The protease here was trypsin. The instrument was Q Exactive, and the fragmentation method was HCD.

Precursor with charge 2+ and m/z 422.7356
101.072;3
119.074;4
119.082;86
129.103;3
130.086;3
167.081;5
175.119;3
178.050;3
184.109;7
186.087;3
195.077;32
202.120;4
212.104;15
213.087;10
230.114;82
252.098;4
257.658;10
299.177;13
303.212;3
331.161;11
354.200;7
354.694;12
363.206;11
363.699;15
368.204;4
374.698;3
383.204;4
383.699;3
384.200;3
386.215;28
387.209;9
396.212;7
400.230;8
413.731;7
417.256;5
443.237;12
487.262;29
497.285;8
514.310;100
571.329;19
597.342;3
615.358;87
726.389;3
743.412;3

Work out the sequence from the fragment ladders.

The precursor at m/z 422.7356 with charge 2+ has a neutral mass of 843.457 Da.

The y ladder begins at 19.018 (water plus a proton) and is read from the C-terminus:
y2 303.212: +284.194 = perhaps K + R (order unknown)
y3 417.256: +114.044 = N
y4 514.310: +97.054 = P
y5 615.358: +101.048 = T
y6 743.412: +128.054 = Q
Step from the last y ion to MH+: 101.05 = T

From a start of one proton (1.007), the b ions read from the N-terminal end:
b2 230.114: +229.107 = perhaps Q + T (order unknown)
b3 331.161: +101.047 = T

Partial sequence: TQTPN[284.194].

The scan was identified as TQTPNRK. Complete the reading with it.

The gap of 284.194 is RK, calculated 284.196.
Its calculated mass is 843.456 Da, and the precursor gives 843.457.

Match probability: 99%
Ions assigned: 514.310 = y4, 615.358 = y5, 230.114 = b2, 363.699 = y6-NH3 2+, 212.104 = b2-H2O, 299.177 = y5-H2O 2+, 331.161 = b3, 363.206 = y6-H2O 2+, 257.658 = y4 2+, 213.087 = b2-NH3, 497.285 = y4-NH3, 400.230 = y3-NH3, 413.731 = precursor-H2O 2+, 417.256 = y3, 368.204 = internal PNR, 202.120 = a2, 597.342 = y5-H2O, 101.072 = immonium Q, 129.103 = y1-H2O, 743.412 = y6, 726.389 = y6-NH3, 303.212 = y2, 130.086 = y1-NH3